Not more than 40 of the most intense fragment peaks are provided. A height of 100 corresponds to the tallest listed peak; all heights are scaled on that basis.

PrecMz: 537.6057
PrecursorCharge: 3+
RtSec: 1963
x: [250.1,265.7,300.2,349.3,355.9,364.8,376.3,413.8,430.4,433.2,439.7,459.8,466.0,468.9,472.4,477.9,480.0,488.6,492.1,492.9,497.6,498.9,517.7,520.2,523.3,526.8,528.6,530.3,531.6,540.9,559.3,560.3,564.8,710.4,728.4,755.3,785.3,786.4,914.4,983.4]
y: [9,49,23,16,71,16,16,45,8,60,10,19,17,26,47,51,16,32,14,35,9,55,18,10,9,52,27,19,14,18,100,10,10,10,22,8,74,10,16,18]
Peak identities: 559.3 [b3], 785.3 [b5], 433.2 [y2], 526.8 [y7^2], 477.9 [y6^2 or y7-H3PO4^2], 265.7 [y3^2], 413.8 [y5^2], 300.2 [y4-H3PO4^2], 728.4 [y5-H3PO4], 530.3 [y3], 983.4 [b7-H3PO4], 517.7 [y7-H2O^2], 376.3 [y1], 349.3 [y4^2], 914.4 [b6], 364.8 [y5-H3PO4^2], 531.6 [precursor-H2O^3], 492.1 [b7-H3PO4^2], 786.4 [b5 isotope], 560.3 [b3 isotope], 430.4 [b2]
Ranked matches:
1. [+229.1629]-SLEPEES[+79.9663]PGK[+229.1629] 0.99
Mods: a TMT 6/10/11-plex tag on the N-terminus, phosphorylation on S7 and a TMT 6/10/11-plex tag on K10 | Formula: C61[13C]8H114N13[15N]2O26P | Precursor mass error: -3.3 ppm | Bond coverage: 7 of 9 | Taxon: Homo sapiens

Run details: Taxon: Homo sapiens. Recorded for this sample: strain: HEK293T; material: cells; extract: phosphopeptide enrichment (Fe-NTA); fraction: 3. The protease here was trypsin. Which instrument and fragmentation? Orbitrap Fusion Lumos and CID. Fragments were measured at unit resolution, so match them within 0.5 m/z.